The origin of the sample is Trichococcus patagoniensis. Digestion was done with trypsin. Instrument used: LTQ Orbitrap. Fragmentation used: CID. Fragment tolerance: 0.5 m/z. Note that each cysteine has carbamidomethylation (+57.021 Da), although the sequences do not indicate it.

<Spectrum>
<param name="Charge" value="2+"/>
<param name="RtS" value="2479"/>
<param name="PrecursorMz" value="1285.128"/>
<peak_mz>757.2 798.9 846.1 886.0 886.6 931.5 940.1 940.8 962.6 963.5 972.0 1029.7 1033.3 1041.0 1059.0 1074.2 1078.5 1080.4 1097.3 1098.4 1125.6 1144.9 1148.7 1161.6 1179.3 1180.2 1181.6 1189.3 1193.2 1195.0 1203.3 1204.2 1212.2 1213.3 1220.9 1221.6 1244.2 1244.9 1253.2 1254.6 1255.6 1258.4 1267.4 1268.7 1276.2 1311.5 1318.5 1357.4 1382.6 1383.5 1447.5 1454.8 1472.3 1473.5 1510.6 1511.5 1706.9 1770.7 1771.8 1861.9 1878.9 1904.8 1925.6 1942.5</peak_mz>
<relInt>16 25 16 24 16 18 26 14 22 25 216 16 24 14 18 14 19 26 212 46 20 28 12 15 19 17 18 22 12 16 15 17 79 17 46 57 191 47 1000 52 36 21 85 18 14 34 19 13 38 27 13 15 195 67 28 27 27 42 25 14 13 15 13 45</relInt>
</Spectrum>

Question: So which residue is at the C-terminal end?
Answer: That is lysine (K).

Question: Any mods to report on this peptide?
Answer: Yep: oxidation on M21.

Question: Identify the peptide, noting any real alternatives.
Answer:
- ALVEVDGDMEKAVDYLRENGM(+15.99)AK: 99%

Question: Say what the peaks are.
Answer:
1097.3: y9
1311.5: y11
1382.6: y12
1510.6: y13
1770.7: y15
886.0: y15^2
1942.5: y17
972.0: y17^2
1258.4: b12
1472.3: b14
1080.4: y9-17
1098.4: y9 13C
1383.5: y12 13C
1473.5: b14 13C
1511.5: y13 13C
1771.8: y15 13C